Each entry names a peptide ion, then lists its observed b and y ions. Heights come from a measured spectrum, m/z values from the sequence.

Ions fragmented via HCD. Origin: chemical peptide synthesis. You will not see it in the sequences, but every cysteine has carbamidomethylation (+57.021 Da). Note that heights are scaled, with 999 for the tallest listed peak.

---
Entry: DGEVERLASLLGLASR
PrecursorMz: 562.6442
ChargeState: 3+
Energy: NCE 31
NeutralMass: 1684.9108
productMz: [173.0557, 175.1190, 223.6397, 262.1510, 302.0983, 308.6925, 333.1881, 343.6588, 400.2009, 401.1667, 435.7194, 446.2722, 479.2354, 503.2936, 535.7775, 578.8617, 616.3777, 620.8303, 643.3830, 686.3104, 692.9172, 729.4617, 757.4385, 785.9492, 799.3945, 816.4938, 870.4316, 887.5309, 957.4636, 1070.5476, 1183.6317, 1240.6532]
y: [49, 39, 13, 37, 96, 26, 136, 19, 18, 17, 27, 132, 52, 999, 9, 29, 333, 6, 161, 48, 265, 33, 43, 15, 32, 109, 63, 18, 225, 340, 16, 36]
ann: ["b2+", "y1+", "y4++", "y2+", "b3+", "y6++", "y3+", "b6++", "b7++", "b4+", "b8++", "y4+", "b9++", "y5+", "b10++", "y11++", "y6+", "b12++", "y12++", "b6+", "y13++", "y7+", "y14++", "y15++", "b7+", "y8+", "b8+", "y9+", "b9+", "b10+", "b11+", "b12+"]

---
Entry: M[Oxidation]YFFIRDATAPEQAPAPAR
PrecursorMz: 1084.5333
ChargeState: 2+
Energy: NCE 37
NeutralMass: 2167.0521
productMz: [175.1190, 311.1060, 343.2088, 414.2459, 458.1744, 511.2987, 582.3358, 710.3944, 725.8735, 782.4155, 839.4370, 855.9497, 929.4839, 936.4897, 1007.5269, 1011.0156, 1108.5746, 1179.6117, 1232.5769, 1294.6385, 1458.6722]
y: [522, 203, 346, 72, 248, 578, 231, 524, 142, 164, 64, 108, 76, 983, 542, 345, 362, 999, 107, 642, 56]
ann: ["y1+", "b2+", "y3+", "y4+", "b3+", "y5+", "y6+", "y7+", "y14++", "y15++", "y8+", "y16++", "y17++", "y9+", "y10+", "y18++", "y11+", "y12+", "b10+", "y13+", "b12+"]

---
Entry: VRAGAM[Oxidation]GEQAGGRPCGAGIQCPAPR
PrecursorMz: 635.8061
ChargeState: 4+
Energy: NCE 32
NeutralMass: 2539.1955
productMz: [175.1190, 220.6344, 256.1768, 272.1717, 300.6497, 301.6576, 330.1683, 343.2088, 364.6790, 394.6896, 440.2616, 455.2725, 458.7189, 494.2375, 600.2922, 602.3079, 629.3094, 642.3028, 659.3293, 700.9877, 728.3508, 748.8641, 777.3748, 786.3619, 788.3719, 789.3685, 812.8934, 814.3829, 821.8805, 850.3912, 876.9227, 898.4564, 906.9332, 916.4305, 969.4935, 970.9625, 1283.5984]
y: [48, 106, 84, 80, 36, 50, 79, 46, 38, 200, 747, 223, 156, 119, 407, 364, 32, 41, 281, 32, 355, 72, 981, 91, 307, 124, 999, 174, 73, 627, 867, 110, 247, 78, 35, 193, 28]
ann: ["y1+", "y4++", "b2+", "y2+", "y5++", "b6++", "b7++", "y3+", "y6++", "b8++", "y4+", "b5+", "b9++", "b10++", "y5+", "b6+", "b13++", "y12++", "b7+", "b21+++", "y6+", "y14++", "y15++", "b16++", "b8+", "b24+++", "y16++", "y24+++", "b17++", "b18++", "y17++", "y8+", "b19++", "b9+", "y9+", "b20++", "y12+"]

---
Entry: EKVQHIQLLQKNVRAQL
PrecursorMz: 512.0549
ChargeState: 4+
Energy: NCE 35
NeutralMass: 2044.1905
productMz: [132.1019, 258.1448, 357.2133, 414.7561, 432.2403, 437.6016, 487.2987, 488.7823, 520.9826, 535.3275, 545.3244, 586.3671, 591.8695, 596.0197, 596.6916, 609.3537, 622.3307, 638.7059, 639.3900, 655.8988, 700.4100, 712.4408, 780.9703, 828.5050, 956.5636, 957.5552, 976.5574, 1069.6477, 1089.6415]
y: [355, 50, 86, 100, 129, 43, 279, 127, 179, 100, 88, 523, 143, 71, 116, 61, 167, 44, 90, 201, 999, 220, 169, 329, 145, 42, 61, 57, 40]
ann: ["y1+", "b2+", "b3+", "y7++", "b7++", "y11+++", "y4+", "b8++", "y13+++", "y9++", "b9++", "y5+", "y10++", "b15+++", "y15+++", "b10++", "b5+", "b16+++", "y16+++", "y11++", "y6+", "y12++", "y13++", "y7+", "y8+", "b16++", "b8+", "y9+", "b9+"]

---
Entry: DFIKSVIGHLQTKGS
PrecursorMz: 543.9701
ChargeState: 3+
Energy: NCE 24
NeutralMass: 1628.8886
productMz: [106.0499, 163.0713, 263.1026, 317.1819, 376.1867, 385.7114, 414.2221, 470.7642, 499.2769, 520.2725, 555.8190, 563.8144, 619.8482, 627.8619, 633.3566, 670.3721, 684.4039, 734.4196]
y: [230, 107, 347, 89, 158, 163, 164, 120, 747, 390, 336, 853, 146, 999, 364, 198, 541, 349]
ann: ["y1+", "y2+", "b2+", "y6++", "b3+", "y7++", "y8++", "y9++", "b9++", "y5+", "b10++", "y11++", "b11++", "y12++", "y6+", "b12++", "y13++", "b13++"]

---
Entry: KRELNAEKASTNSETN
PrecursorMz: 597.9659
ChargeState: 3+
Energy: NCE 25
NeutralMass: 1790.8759
productMz: [133.0608, 234.1084, 285.2033, 321.1901, 356.7086, 363.1510, 414.2459, 421.2299, 450.1831, 485.2774, 520.7960, 527.3300, 564.2260, 564.3120, 614.8359, 641.3729, 665.2737, 671.8573, 712.4100, 715.3734, 752.3057, 779.8947, 823.3428, 830.4185, 841.4526, 951.4378, 969.5476, 1040.5847]
y: [539, 578, 4, 2, 7, 17, 3, 20, 15, 36, 43, 5, 6, 36, 36, 8, 8, 135, 7, 140, 4, 999, 3, 696, 22, 5, 3, 3]
ann: ["y1+", "y2+", "b2+", "b5++", "b6++", "y3+", "b3+", "b7++", "y4+", "b8++", "b9++", "b4+", "y5+", "b10++", "b11++", "b5+", "y6+", "b12++", "b6+", "b13++", "y7+", "b14++", "y8+", "b15++", "b7+", "y9+", "b8+", "b9+"]

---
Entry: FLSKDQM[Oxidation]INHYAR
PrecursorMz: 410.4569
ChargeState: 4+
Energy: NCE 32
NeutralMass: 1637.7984
productMz: [175.1190, 246.1561, 261.1598, 273.6428, 330.6642, 387.2063, 409.2194, 431.2119, 460.2226, 460.7240, 497.9173, 524.7533, 546.2783, 547.2710, 582.2667, 591.3137, 646.3142, 660.3212, 689.8303, 719.3723, 773.4053, 920.4407, 1163.5262]
y: [712, 426, 135, 294, 136, 154, 999, 359, 375, 168, 103, 165, 848, 262, 770, 90, 192, 831, 233, 92, 433, 118, 63]
ann: ["y1+", "y2+", "b2+", "y4++", "y5++", "y6++", "y3+", "y10+++", "y11+++", "y7++", "y12+++", "y8++", "y4+", "b9++", "y9++", "b5+", "y10++", "y5+", "y11++", "b6+", "y6+", "y7+", "y9+"]

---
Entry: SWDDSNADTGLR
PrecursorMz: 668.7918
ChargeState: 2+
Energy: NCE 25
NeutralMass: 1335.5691
productMz: [175.1190, 274.1186, 288.2030, 345.2245, 389.1456, 446.2722, 504.1725, 561.2991, 591.2045, 625.2758, 632.3362, 746.3792, 776.2845, 833.4112, 891.3115, 948.4381, 992.3592, 1063.4651]
y: [42, 591, 19, 61, 158, 115, 69, 162, 31, 56, 168, 166, 23, 224, 6, 305, 7, 999]
ann: ["y1+", "b2+", "y2+", "y3+", "b3+", "y4+", "b4+", "y5+", "b5+", "y11++", "y6+", "y7+", "b7+", "y8+", "b8+", "y9+", "b9+", "y10+"]

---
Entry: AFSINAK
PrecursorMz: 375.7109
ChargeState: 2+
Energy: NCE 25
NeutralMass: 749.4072
productMz: [147.1128, 218.1499, 219.1128, 306.1448, 332.1928, 340.1923, 445.2769, 532.3090, 679.3774]
y: [82, 69, 183, 14, 185, 77, 87, 999, 111]
ann: ["y1+", "y2+", "b2+", "b3+", "y3+", "y6++", "y4+", "y5+", "y6+"]

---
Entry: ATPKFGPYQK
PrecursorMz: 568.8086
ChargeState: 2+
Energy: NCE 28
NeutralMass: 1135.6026
productMz: [147.1128, 173.0921, 275.1714, 398.2398, 431.7265, 434.2398, 438.2347, 482.7662, 533.2900, 535.2875, 545.3082, 592.3090, 602.3297, 739.3774, 862.4457, 867.4723, 964.5251, 990.5043]
y: [160, 108, 32, 2, 6, 42, 7, 999, 71, 33, 18, 97, 9, 199, 9, 47, 172, 17]
ann: ["y1+", "b2+", "y2+", "b4+", "b8++", "y7++", "y3+", "y8++", "y9++", "y4+", "b5+", "y5+", "b6+", "y6+", "b8+", "y7+", "y8+", "b9+"]